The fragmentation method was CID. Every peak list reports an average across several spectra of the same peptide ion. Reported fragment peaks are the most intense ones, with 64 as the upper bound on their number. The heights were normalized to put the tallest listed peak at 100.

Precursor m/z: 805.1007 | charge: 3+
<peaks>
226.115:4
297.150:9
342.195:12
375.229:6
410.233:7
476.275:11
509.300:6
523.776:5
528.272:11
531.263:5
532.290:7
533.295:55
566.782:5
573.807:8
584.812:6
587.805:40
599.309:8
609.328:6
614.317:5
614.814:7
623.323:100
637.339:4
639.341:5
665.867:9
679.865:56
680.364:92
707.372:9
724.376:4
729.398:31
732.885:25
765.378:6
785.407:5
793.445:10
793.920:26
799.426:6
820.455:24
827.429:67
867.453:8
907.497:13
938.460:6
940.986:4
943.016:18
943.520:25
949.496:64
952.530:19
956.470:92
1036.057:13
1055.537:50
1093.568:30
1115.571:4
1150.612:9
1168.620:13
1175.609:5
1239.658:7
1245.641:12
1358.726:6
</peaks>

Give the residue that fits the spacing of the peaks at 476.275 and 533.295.
The observed gap, 57.020, agrees with the residue mass of glycine (G), 57.021.

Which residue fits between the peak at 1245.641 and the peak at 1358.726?
The residue mass of leucine or isoleucine (L/I) is 113.084, which matches the gap of 113.085.

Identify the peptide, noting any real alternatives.
1) AIVNTHAIEPQALVEFFGTLSR: very strong, 99%

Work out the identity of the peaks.
226.12 → int PQ
297.15 → int PQA
342.20 → int LVE
375.23 → y3
410.23 → int PQAL
476.28 → y4
509.30 → int PQALV
523.78 → b10 2+
528.27 → y9 2+
533.30 → y5
584.81 → y10 2+
587.81 → b11 2+
614.32 → b12-H2O 2+
614.81 → b12-NH3 2+
623.32 → b12 2+
679.87 → b13 2+
680.36 → y6
707.37 → b7
724.38 → y13-NH3 2+
729.40 → b14 2+
732.89 → y13 2+
785.41 → b15-NH3 2+
793.92 → b15 2+
820.46 → b8
827.43 → y7
867.45 → b16 2+
938.46 → y8-H2O
940.99 → b17 2+
949.50 → b9
956.47 → y8
1055.54 → y9
1150.61 → y10-H2O
1168.62 → y10
1239.66 → y11
1245.64 → b12
1358.73 → b13